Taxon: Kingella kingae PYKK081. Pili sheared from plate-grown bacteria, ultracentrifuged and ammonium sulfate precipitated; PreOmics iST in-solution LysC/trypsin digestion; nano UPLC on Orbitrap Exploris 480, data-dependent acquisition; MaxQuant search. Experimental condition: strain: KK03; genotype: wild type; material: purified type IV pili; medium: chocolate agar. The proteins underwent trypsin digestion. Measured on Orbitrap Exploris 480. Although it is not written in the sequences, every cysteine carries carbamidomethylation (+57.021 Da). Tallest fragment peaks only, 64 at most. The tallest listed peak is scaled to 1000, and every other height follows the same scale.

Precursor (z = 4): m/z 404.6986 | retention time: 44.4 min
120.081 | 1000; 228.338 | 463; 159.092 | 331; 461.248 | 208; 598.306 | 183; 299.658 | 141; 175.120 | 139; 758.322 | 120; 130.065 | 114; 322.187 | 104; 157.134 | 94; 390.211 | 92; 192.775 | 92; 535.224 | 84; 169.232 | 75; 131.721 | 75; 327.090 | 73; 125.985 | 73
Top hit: FDRDAWNIHASQR [90%]
Modified residues: none; Theoretical neutral mass: 1614.7651 Da; Mass error: +0.1 ppm; Matched intensity: 64%; Bonds covered: 4 of 12; Protein: Colicin I receptor (cirA, A0AAX2J524); Residues: 252-264; Organism: Kingella kingae; Neutral mass: 1614.765 Da; Residues the ladder does not order: F1-I8, S11-Q12
Labelled peaks: y1 +R = 175.120, y3 +SQ = 390.211, y4 +A = 461.248, y5 +H = 598.306, y5²⁺ = 299.658, internal-IHA = 322.187, imm(F) = 120.081, imm(W) = 159.092